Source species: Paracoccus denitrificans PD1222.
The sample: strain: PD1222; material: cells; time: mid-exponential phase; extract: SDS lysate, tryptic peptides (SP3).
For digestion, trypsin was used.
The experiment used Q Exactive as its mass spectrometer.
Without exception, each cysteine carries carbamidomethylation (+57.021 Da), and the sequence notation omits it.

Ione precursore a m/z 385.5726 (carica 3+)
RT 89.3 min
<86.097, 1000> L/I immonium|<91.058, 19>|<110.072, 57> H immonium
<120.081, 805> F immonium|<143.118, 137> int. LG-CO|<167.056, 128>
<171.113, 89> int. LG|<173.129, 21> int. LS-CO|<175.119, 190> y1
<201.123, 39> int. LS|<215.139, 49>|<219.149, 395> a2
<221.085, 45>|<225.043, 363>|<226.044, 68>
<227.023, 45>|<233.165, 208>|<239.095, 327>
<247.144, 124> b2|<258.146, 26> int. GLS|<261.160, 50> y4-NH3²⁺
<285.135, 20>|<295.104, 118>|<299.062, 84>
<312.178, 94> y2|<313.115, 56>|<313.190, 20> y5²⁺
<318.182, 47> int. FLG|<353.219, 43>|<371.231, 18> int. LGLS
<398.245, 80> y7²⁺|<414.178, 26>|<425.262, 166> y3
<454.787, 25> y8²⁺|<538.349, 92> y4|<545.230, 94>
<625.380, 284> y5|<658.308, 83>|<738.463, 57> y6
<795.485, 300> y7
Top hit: VFLGLSLLHR (very high, 99%)
Formula: C55H91N15O12; Mass error: -1.0 ppm; Intensity explained: 70%; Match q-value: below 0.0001; Source protein: Ppx/GppA phosphatase (Pden_1303, A1B1L4); Protein's organism: Paracoccus denitrificans; Order not shown by the fragments: V1-F2